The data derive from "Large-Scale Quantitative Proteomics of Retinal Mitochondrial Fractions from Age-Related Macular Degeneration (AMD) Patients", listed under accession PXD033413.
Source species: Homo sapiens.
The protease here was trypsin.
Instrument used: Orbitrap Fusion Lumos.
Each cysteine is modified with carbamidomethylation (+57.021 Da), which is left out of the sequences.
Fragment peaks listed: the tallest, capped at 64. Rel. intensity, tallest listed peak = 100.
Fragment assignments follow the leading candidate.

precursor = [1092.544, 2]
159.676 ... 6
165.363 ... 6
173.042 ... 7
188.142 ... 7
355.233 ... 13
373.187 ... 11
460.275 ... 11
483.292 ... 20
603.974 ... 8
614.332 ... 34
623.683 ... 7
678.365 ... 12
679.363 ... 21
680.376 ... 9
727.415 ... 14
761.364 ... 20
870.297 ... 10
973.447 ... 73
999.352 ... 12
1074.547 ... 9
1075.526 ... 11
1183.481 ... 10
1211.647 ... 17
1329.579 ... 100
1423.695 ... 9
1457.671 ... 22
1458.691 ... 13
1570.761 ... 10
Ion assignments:
  460.275 y4
  761.364 y7
  973.447 y9
  1329.579 y13
  1457.671 y14
  1570.761 y15
  355.233 b3
  483.292 b4
  614.332 b5
  727.415 b6
  1211.647 b11
  373.187 int QML
Call: LLQQMLKPGSDPDEGDEALK
Conf.: 0.90
Chemical formula: C93H154N24O34S
Calculated mass: 2183.0780 Da
Share of listed intensity explained: 69%
Backbone bonds with an ion: 8 of 19
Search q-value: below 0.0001
From protein: Inositol 1,4,5-trisphosphate-gated calcium channel ITPR2 (ITPR2, Q14571)
Species: Homo sapiens
Observed mass: 2183.073 Da